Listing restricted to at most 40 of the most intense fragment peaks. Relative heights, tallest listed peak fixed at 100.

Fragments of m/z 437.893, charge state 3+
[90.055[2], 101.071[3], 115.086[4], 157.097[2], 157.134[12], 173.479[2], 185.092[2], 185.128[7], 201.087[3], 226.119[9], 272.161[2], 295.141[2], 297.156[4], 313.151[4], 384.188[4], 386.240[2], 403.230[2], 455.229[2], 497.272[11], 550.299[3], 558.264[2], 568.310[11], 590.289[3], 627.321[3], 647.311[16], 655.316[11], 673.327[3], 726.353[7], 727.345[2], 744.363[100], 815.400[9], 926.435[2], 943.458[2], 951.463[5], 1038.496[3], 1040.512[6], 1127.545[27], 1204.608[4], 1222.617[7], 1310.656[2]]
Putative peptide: ALSPQAPGSRGAEA, very strong
PTMs: none | Calculated monoisotopic mass: 1310.6579 Da | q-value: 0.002 | Source protein: E3 ubiquitin-protein ligase RNF128 (RNF128, Q8TEB7) | Position in protein: 28-41 | Protein's organism: Homo sapiens | Neutral mass: 1310.657 Da
Annotation: 90.055: y1, 590.289: y6, 647.311: y7, 744.363: y8, 815.400: y9, 943.458: y10, 1040.512: y11, 1127.545: y12, 185.128: b2, 272.161: b3, 497.272: b5, 568.310: b6, 1222.617: b13, 201.087: y2-H2O, 726.353: y8-H2O, 926.435: y10-NH3, 550.299: b6-H2O, 1204.608: b13-H2O, 157.134: a2, 157.097: internal-SP-CO, 185.092: internal-SP, 226.119: internal-PQ, 295.141: internal-SPQ-H2O, 297.156: internal-PQA, 313.151: internal-SPQ, 384.188: internal-SPQA, 101.071: immonium Q

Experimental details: This one is from Homo sapiens. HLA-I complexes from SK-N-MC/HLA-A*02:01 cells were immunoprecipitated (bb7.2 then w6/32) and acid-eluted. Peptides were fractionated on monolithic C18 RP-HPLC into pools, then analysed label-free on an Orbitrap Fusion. Experimental condition: run type: fraction series; strain: SK-N-MC expressing HLA-A*02:01; material: cells; health: Ewing sarcoma; treatment: untreated; extract: HLA class I peptides (bb7.2 immunoprecipitation); fraction: 10. Which protease was used? None; the peptides were measured undigested. Acquisition instrument: Orbitrap Fusion.